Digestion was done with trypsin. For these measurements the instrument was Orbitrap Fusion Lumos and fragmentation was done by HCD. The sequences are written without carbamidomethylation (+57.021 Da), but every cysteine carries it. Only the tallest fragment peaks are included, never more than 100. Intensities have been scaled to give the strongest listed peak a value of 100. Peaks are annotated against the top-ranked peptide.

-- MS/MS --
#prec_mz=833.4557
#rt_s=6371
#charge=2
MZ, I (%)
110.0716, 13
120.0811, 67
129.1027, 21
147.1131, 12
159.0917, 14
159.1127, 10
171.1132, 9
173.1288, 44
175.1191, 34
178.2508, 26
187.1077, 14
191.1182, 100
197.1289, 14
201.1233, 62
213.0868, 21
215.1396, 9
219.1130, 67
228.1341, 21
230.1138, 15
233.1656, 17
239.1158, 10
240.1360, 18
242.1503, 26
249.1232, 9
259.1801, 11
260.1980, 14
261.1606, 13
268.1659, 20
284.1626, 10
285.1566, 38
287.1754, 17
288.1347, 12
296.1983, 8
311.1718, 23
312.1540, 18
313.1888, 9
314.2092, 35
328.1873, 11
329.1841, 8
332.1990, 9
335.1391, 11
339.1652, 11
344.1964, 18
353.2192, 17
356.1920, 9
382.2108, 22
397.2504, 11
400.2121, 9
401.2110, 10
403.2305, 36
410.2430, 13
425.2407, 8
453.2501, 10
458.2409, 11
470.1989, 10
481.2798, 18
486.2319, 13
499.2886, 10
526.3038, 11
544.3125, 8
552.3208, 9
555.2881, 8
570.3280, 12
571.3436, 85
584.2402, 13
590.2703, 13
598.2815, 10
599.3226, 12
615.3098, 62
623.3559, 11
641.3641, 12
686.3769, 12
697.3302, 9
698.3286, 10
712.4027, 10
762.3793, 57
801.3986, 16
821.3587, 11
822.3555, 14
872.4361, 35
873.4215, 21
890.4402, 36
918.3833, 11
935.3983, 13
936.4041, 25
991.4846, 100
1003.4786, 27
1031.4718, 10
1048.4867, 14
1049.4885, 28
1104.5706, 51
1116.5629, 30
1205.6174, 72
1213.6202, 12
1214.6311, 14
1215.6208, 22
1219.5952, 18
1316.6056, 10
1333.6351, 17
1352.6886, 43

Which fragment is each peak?
175.12  y1 +R
403.23  y3 +ID
615.31  y5 +PD
762.38  y6 +F
890.44  y7 +Q
991.48  y8 +T
1104.57  y9 +L
1205.62  y10 +T
1352.69  y11 +F
201.12  b2 +SL
314.21  b3 +L
598.28  y5-NH3
296.20  b3-H2O
544.31  b5-H2O
173.13  a2
120.08  F immonium

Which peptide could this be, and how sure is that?
SLLFTLTQFPDIDR
Match probability: 0.90
Next best: none in contention

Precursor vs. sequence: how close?
Error +11.7 ppm vs. calculated m/z 833.4460.

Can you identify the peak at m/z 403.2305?
The m/z 403.2305 peak is y3, meaning the last 3 residues (IDR), charge 1+.

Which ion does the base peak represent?
m/z 991.4846, ion y8, the last 8 residues (TQFPDIDR), charge 1+.

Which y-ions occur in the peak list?
y1, y3, y5, y6, y7, y8, y9, y10 and y11.